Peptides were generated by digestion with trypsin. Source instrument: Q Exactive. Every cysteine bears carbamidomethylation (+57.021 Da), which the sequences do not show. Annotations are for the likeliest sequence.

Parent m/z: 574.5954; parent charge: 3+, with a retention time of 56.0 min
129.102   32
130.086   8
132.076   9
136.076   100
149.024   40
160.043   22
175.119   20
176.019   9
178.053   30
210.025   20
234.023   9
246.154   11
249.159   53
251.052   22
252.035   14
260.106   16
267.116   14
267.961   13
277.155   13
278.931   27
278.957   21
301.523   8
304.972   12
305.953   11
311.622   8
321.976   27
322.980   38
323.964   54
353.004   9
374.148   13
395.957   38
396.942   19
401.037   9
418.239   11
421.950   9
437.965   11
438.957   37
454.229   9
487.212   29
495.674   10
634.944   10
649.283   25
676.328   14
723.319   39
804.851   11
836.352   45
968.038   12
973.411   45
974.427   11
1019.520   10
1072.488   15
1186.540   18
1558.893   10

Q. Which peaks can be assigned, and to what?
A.
y1 +R 175.119
y2 +A 246.154
y4 +TA 418.239
y6 +EE 676.328
y7 +C 836.352
y8 +H 973.411
y8^2+ 487.212
y9 +V 1072.488
y10 +N 1186.540
y12^2+ +MQ 723.319
y13^2+ +Y 804.851
b2 +LY 277.155
y11-NH3^2+ 649.283
a2 249.159
MQN internal 374.148
Y immonium 136.076

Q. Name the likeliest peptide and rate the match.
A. LYMQNVHCEETAAR
Confidence in the match: high
Close rivals: none close

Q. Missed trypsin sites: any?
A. No, none.

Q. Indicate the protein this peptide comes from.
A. RING-type E3 ubiquitin transferase (At1g52780, F4IEK8), residues 370 to 383 (shared; other genes: 4).